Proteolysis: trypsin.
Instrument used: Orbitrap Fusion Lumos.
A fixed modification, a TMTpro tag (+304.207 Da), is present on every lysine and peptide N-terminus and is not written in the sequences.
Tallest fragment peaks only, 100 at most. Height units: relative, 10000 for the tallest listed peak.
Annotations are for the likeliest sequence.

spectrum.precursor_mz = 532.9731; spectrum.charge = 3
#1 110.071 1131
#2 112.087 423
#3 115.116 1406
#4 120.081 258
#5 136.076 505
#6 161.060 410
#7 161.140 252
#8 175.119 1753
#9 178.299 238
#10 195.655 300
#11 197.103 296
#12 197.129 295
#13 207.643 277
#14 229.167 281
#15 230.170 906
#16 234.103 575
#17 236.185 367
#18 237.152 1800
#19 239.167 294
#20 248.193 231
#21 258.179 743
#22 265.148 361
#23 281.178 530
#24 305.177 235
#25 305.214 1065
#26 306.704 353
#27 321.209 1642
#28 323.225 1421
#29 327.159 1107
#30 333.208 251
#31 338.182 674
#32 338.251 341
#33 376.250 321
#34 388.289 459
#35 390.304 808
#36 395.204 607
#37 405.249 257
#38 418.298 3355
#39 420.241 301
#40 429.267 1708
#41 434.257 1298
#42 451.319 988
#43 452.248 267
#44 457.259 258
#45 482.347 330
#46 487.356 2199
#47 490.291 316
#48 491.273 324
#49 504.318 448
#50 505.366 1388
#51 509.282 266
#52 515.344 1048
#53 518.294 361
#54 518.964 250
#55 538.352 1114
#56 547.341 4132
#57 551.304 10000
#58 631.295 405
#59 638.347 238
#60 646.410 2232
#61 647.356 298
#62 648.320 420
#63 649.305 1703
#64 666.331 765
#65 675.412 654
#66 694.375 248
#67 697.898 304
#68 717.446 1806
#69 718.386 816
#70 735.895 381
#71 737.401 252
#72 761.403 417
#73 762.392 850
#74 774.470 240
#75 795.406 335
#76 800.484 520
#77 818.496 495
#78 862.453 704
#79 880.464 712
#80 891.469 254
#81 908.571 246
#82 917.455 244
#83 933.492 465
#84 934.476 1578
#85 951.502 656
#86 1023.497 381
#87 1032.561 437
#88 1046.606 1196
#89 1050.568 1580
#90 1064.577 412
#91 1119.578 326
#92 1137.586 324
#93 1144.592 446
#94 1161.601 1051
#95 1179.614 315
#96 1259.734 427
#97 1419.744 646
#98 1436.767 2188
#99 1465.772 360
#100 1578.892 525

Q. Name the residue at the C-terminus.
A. R = arginine.

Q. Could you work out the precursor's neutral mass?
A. The neutral mass is 1595.897 Da, from (m/z − 1.00728) × 3.

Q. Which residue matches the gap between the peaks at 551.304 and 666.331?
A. With a residue mass of 115.027, aspartate (D) matches the gap of 115.027.

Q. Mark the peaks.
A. 551.304 y4+, 547.341 b2+, 418.298 b1+, 646.410 b3+, 717.446 b4+, 175.119 y1+, 649.305 y5-NH3+, 1050.568 y9+, 934.476 y8-NH3+, 1046.606 b7+, 305.214 intact tag, 1161.601 y10-H2O+, 762.392 y6-NH3+, 390.304 a1+, 666.331 y5+, 880.464 y7+, 862.453 y7-H2O+, 338.182 y2+, 951.502 y8+, 800.484 b5-H2O+, 136.076 Y immonium, 818.496 b5+, 933.492 y8-H2O+, 1032.561 y9-H2O+, 1259.734 b9+, 112.087 R-NH3 immonium, 648.320 y5-H2O+, 761.403 y6-H2O+, 1179.614 y10+

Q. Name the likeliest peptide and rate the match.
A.
1. IEVATLDGRYR (99%)

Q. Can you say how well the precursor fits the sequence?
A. The error is +1.2 ppm, given a calculated m/z of 532.9725.

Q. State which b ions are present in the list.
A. b1, b2, b3, b4, b5, b7 and b9.

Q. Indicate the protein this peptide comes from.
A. Low-density lipoprotein receptor-related protein 2 (Lrp2, A2ARV4), residues 4168 to 4178.

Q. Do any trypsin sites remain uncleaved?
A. 1 missed: after R9.